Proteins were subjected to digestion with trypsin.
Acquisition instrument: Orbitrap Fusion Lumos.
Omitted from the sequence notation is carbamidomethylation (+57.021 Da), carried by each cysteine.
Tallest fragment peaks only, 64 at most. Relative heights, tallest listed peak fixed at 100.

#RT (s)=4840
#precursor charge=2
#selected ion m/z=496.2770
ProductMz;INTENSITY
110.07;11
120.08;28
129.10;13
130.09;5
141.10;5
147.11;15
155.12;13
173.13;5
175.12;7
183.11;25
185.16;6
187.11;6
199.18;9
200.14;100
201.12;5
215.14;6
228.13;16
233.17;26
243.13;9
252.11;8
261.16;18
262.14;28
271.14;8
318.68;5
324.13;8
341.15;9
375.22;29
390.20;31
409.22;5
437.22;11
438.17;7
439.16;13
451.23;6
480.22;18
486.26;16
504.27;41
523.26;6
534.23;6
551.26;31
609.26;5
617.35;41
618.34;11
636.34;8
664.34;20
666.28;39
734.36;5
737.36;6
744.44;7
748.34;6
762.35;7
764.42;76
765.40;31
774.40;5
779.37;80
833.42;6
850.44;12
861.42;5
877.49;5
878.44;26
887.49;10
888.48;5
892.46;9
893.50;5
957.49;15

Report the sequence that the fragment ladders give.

The 2+ precursor ion, m/z 496.2770, has neutral mass 990.539 Da.

y series, read from the C-terminus, beginning at water plus a proton (19.018):
y1 147.11: +128.09 = K
y2 262.14: +115.03 = D
y3 375.22: +113.08 = L/I
y4 504.27: +129.05 = E
y5 617.35: +113.08 = L/I
y6 764.42: +147.07 = F
From the final y ion to the whole peptide (MH+): 227.13 = a gap that fits A + R, or L/I + N, or Q + V (order open)

Together the steps give [227.13 Da]FLELDK, with each open stretch written as its mass. I and L are not distinguished.

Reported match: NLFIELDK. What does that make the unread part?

The gap of 227.13 is NL, calculated 227.127.
Whole peptide: calculated 990.539 Da, measured 990.539.

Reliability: 0.99
Ion assignments: y1 at 147.11 | y2 at 262.14 | y3 at 375.22 | y4 at 504.27 | y5 at 617.35 | y6 at 764.42 | b2 at 228.13 | y1-H2O at 129.10 | y1-NH3 at 130.09 | y4-H2O at 486.26 | a2 at 200.14 | int(FIE) at 390.20 | immonium F at 120.08